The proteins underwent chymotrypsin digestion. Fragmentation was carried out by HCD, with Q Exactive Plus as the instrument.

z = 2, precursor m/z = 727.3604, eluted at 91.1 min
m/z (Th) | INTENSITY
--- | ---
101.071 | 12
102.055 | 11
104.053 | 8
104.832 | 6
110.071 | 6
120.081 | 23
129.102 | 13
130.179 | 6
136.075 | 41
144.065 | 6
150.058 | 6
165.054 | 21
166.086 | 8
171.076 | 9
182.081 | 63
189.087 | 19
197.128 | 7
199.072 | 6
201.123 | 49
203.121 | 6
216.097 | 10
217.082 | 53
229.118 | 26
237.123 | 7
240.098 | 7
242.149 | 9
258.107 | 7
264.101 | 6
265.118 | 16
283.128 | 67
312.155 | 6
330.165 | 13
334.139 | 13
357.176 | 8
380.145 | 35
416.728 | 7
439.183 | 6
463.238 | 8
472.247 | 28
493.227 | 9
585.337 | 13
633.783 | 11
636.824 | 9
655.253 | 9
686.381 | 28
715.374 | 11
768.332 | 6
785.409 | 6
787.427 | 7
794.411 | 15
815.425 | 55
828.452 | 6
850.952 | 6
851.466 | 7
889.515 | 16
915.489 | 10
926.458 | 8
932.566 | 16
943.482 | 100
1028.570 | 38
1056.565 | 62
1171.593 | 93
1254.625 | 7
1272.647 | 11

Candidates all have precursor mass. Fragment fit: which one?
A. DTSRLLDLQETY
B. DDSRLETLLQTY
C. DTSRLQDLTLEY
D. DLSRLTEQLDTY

D, peptide DLSRLTEQLDTY. Ion matches (b and y): 8 for A, 5 for B, 4 for C and 13 for D.

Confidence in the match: confident
Peaks accounted for: y1 at 182.081; y2 at 283.128; y6 at 768.332; b2 at 229.118; b4 at 472.247; b5 at 585.337; b6 at 686.381; b7 at 815.425; b8 at 943.482; b9 at 1056.565; b10 at 1171.593; b11 at 1272.647; b11^2 at 636.824; y2-H2O at 265.118; y3-H2O at 380.145; y4-H2O at 493.227; b8-NH3 at 926.458; b8-H2O^2 at 463.238; b11-H2O at 1254.625; a2 at 201.123; a7 at 787.427; a8 at 915.489; a9 at 1028.570; internal DT-CO at 189.087; internal DT-H2O at 199.072; internal DT at 217.082; internal EQ-H2O at 240.098; internal QL at 242.149; internal EQ at 258.107; internal LDT-H2O at 312.155; internal LDT at 330.165; internal QLD at 357.176; immonium Q at 101.071; immonium E at 102.055; immonium Y at 136.075